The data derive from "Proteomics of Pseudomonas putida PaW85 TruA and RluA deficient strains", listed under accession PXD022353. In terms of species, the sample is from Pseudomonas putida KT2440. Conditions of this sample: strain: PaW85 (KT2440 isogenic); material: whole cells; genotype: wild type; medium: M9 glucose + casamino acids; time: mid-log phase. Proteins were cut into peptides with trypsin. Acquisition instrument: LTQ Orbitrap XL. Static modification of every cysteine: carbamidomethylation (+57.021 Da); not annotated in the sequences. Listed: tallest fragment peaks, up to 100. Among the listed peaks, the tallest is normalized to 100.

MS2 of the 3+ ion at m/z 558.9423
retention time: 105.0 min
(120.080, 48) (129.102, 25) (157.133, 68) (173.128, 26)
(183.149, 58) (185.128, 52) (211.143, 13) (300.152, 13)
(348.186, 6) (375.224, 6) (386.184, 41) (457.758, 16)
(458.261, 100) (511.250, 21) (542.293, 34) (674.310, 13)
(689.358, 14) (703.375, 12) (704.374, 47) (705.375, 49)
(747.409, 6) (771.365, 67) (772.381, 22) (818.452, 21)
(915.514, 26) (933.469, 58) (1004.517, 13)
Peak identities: y(6) = 771.365, b(2)-H2O++ = 120.080, y(6)++ = 386.184, b(5) = 542.293, y(1)-H2O = 129.102, y(4) = 511.250, b(6) = 689.358, y(5) = 674.310, y(3) = 348.186
Proposed peptide: KQAVDFTNPYYSNK
Confidence in the match: 90%
Alternatives: -
Modified residues: none; Molecular formula: C76H111N19O24; Theoretical neutral mass: 1673.8049 Da; Cleavages seen: 6 of 13